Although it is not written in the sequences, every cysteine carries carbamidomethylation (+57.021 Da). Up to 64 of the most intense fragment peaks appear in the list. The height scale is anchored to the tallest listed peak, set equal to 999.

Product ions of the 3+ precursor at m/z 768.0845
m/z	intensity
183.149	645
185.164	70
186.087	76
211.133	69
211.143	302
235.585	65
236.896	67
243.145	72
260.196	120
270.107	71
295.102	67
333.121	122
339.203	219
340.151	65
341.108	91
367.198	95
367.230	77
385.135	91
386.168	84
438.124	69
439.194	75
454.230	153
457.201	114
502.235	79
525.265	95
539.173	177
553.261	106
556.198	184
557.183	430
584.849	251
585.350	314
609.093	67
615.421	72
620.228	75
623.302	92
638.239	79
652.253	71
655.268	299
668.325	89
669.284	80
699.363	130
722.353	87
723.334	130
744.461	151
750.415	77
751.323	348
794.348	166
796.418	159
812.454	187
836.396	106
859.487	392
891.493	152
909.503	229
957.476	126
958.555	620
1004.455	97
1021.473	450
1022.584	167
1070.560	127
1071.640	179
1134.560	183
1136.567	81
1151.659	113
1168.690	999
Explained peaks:
- 260.196: y(2) +LK
- 615.421: y(5) +NKI
- 744.461: y(6) +E
- 859.487: y(7) +D
- 958.555: y(8) +V
- 1071.640: y(9) +I
- 1168.690: y(10) +P
- 584.849: y(10)++
- 186.087: b(2) +NA
- 333.121: b(3) +M(ox)
- 794.348: b(7)
- 1021.473: b(10) +IGG
- 1134.560: b(11) +I
- 1151.659: y(10)-NH3
- 957.476: b(10)-CH4SO
- 1004.455: b(10)-NH3
- 502.235: b(10)-H2O++
- 1070.560: b(11)-CH4SO
- 668.325: internal-PIVDEN
- 585.350: y(10)++ isotope
Candidates:
1. NAM(ox)KEFGIGGIPIVDENKILK (confidence 99%)
PTMs: oxidation on M3
Chemical formula: C103H172N26O31S
Cleavages seen: 11 of 20
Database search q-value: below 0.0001
Source protein: Inosine-5'-monophosphate dehydrogenase (guaB, A5FHS6)
Residues: 115-135
Observed mass: 2301.232 Da

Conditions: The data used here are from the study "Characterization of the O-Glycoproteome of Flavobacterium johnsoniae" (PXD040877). Sample origin: Flavobacterium johnsoniae UW101. Experimental condition: strain: UW101; extract: SDS-PAGE gel bands, trypsin digest. Digestion: trypsin. Spectra were acquired on Orbitrap Fusion Lumos.